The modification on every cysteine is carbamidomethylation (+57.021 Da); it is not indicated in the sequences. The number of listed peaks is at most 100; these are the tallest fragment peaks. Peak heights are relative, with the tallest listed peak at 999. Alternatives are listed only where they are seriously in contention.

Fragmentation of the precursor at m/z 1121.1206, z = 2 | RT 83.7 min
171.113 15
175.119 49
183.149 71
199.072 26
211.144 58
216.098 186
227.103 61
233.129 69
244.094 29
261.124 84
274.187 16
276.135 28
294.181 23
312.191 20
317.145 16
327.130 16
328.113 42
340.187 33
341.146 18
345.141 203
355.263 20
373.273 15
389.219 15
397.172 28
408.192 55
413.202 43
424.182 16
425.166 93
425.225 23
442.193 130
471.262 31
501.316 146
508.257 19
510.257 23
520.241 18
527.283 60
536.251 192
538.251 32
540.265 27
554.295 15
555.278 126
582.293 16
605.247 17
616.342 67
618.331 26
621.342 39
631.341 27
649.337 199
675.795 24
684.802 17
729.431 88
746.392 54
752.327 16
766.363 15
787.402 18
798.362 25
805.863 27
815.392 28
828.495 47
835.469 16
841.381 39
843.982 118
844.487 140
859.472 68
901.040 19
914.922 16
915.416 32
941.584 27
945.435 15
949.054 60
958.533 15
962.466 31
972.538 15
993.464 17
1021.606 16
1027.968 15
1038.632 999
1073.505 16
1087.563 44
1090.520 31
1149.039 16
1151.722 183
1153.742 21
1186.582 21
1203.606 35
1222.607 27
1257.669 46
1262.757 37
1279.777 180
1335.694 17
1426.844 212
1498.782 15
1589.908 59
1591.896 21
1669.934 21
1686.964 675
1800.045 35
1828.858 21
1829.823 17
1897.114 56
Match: TNEPLPYFQIPLVIDNLVR
Estimated confidence: high, 99%
Alternatives: none
Matched intensity: 85% | Bonds covered: 16 of 18 | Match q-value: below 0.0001 | Species: Photorhabdus laumondii | Precursor neutral mass: 2240.227 Da | Stretches of unproven order: T1-N2, N16-L17
Peaks accounted for: 175.119 = y1, 274.187 = y2, 501.316 = y4, 616.342 = y5, 729.431 = y6, 828.495 = y7, 941.584 = y8, 1038.632 = y9, 1151.722 = y10, 1279.777 = y11, 1426.844 = y12, 1589.908 = y13, 1686.964 = y14, 843.982 = y14++, 1800.045 = y15, 1897.114 = y16, 949.054 = y16++, 216.098 = b2, 345.141 = b3, 442.193 = b4, 555.278 = b5, 815.392 = b7, 962.466 = b8, 1090.520 = b9, 1203.606 = b10, 1021.606 = y9-NH3, 1262.757 = y11-NH3, 1669.934 = y14-NH3, 835.469 = y14-NH3++, 199.072 = b2-NH3, 327.130 = b3-H2O, 328.113 = b3-NH3, 424.182 = b4-H2O, 425.166 = b4-NH3, 538.251 = b5-NH3, 798.362 = b7-NH3, 945.435 = b8-NH3, 1073.505 = b9-NH3, 1186.582 = b10-NH3, 317.145 = a3, 527.283 = a5, 787.402 = a7, 183.149 = int(PL-CO), 211.144 = int(PL), 227.103 = int(EP), 233.129 = int(PY-CO), 244.094 = int(NE), 261.124 = int(PY), 276.135 = int(FQ), 340.187 = int(EPL), 341.146 = int(NEP), 389.219 = int(FQI), 408.192 = int(PYF), 471.262 = int(PLPY), 536.251 = int(PYFQ), 618.331 = int(PLPYF), 649.337 = int(PYFQI), 746.392 = int(PLPYFQ), 844.487 = y14++ iso1

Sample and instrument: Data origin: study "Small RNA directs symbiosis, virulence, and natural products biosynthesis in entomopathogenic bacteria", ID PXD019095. In terms of species, the sample is from Photorhabdus laumondii. The study examines how the Hfq-dependent small RNA ArcZ controls specialized metabolite production in entomopathogenic bacteria by base-pairing with the mRNA of the repressor HexA. Label-free proteomics of bacterial cell pellets was used alongside transcriptomics to describe the regulon. Proteolysis was carried out with trypsin. Analysis was carried out on Q Exactive.